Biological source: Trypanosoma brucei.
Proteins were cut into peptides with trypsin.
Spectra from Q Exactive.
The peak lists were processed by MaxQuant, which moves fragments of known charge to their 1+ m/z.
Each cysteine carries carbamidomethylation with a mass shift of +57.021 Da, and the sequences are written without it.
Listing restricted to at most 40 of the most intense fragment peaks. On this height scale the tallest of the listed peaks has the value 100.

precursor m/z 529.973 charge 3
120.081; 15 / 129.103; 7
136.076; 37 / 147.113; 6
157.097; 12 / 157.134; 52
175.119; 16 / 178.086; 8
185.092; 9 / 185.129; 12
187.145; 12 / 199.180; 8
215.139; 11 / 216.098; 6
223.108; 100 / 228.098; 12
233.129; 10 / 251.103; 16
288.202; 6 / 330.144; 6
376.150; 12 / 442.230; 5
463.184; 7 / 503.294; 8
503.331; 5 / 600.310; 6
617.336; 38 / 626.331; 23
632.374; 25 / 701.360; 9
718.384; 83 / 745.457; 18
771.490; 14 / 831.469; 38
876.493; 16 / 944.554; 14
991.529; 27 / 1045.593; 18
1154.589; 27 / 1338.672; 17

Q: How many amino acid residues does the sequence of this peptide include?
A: The peptide is 15 residues long.

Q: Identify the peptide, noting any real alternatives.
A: AIGSTITLITNSQIR
Confidence: secure, 99%
Other candidates: none in contention

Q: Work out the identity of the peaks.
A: {"y1": 175.119, "y2": 288.202, "y4": 503.294, "y5": 617.336, "y6": 718.384, "y7": 831.469, "y8": 944.554, "y9": 1045.593, "b2": 185.129, "y5-NH3": 600.310, "y6-NH3": 701.360, "a2": 157.134}

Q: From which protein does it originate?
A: Uncharacterized protein (Tb11.03.0530, Q387J6), residues 6 to 20.

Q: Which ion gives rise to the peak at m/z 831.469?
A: The peak at m/z 831.469 is assigned to y7, which represents the last 7 residues (ITNSQIR), charge 1+.